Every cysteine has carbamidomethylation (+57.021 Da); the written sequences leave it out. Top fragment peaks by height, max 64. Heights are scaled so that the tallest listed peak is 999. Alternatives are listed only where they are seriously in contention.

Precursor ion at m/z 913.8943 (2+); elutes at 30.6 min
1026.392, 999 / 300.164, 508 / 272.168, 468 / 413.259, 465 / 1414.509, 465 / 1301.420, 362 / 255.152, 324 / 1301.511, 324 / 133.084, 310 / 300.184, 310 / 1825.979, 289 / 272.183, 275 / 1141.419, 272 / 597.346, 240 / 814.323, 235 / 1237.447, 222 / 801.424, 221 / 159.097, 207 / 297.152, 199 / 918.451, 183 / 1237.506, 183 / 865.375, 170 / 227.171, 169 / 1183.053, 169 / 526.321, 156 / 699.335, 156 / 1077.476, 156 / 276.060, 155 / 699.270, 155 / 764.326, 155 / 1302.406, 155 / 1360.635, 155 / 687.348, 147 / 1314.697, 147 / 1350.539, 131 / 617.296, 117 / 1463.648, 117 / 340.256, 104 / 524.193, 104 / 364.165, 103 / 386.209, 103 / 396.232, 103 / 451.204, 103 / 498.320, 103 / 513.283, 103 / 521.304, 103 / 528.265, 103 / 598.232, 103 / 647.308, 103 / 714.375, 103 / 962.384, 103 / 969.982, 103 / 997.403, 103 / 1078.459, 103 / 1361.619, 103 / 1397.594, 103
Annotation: {"364.165": "y3", "413.259": "b3", "451.204": "y4", "598.232": "y5", "699.270": "y6", "814.323": "y7", "962.384": "y9-CH4SO", "1026.392": "y9", "1141.419": "y10", "1237.447": "y11-CH4SO", "1301.420": "y11", "1350.539": "y12-CH4SO", "1414.509": "y12"}
Peptide call: WLLLCDPDDTM[Oxidation]SGCK
Match probability: 0.99
Chemical formula: C76H119N19O27S3; Monoisotopic mass: 1825.7685 Da; Precursor mass error: +3.0 ppm; Intensity explained: 33%; Bonds covered: 9 of 14; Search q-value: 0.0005; Residues whose order the peaks leave open: W1-L3, P7-D8, G13-K15

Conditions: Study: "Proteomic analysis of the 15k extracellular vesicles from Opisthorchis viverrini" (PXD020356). In terms of species, the sample is from Opisthorchis viverrini. Conditions of this sample: material: extracellular vesicles pelleting at 15,000 g (microvesicles); extract: EV cargo (luminal) proteins. Proteolytic enzyme: trypsin. Instrument used: TripleTOF 6600.